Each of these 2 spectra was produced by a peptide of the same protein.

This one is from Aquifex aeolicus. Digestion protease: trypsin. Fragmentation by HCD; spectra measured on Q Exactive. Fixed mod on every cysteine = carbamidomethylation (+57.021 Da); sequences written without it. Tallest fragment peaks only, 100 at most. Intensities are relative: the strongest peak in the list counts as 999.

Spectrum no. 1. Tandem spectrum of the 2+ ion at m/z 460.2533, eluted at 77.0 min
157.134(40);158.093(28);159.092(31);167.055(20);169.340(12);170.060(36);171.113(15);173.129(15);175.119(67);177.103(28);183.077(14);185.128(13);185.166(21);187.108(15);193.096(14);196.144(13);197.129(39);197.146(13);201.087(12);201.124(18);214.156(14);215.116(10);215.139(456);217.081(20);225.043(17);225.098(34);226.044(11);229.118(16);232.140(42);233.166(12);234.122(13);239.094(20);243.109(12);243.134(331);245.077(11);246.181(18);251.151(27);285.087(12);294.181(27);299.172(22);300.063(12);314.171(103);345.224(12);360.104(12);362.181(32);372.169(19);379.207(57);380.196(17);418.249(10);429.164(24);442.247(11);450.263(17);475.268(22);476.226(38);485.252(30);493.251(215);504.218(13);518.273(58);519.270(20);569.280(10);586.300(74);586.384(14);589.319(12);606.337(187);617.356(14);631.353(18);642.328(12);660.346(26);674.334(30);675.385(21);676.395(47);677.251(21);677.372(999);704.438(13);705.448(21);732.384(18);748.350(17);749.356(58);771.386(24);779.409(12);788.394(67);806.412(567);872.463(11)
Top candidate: IEALNFGR
Posterior probability: 99%
Marked peaks: 157.134: AL-CO internal, 158.093: y1-NH3, 175.119: y1, 183.077: EA-H2O internal, 185.128: AL internal, 201.087: EA internal, 215.116: y2-NH3, 215.139: a2, 232.140: y2, 243.134: b2, 299.172: ALN internal, 314.171: b3, 362.181: y3-NH3, 379.207: y3, 476.226: y4-NH3, 493.251: y4, 606.337: y5, 660.346: y6-NH3, 677.372: y6, 806.412: y7

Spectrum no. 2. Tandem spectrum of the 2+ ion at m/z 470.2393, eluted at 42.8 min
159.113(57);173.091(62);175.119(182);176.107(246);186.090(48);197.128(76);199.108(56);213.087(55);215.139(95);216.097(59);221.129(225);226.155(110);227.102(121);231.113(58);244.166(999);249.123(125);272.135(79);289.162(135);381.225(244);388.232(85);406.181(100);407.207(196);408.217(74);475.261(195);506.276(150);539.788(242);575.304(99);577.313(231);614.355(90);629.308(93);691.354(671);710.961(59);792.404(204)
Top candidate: FTNAVMTR
Posterior probability: 99%
Marked peaks: 175.119: y1, 221.129: a2, 231.113: b2-H2O, 249.123: b2, 289.162: y5(2+), 407.207: y3, 506.276: y4, 577.313: y5, 691.354: y6, 792.404: y7

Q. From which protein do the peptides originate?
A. CTP synthase (pyrG, O67353).

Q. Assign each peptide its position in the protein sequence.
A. FTNAVMTR (78-85), IEALNFGR (359-366).

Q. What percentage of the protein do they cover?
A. 16/531 residues (3%).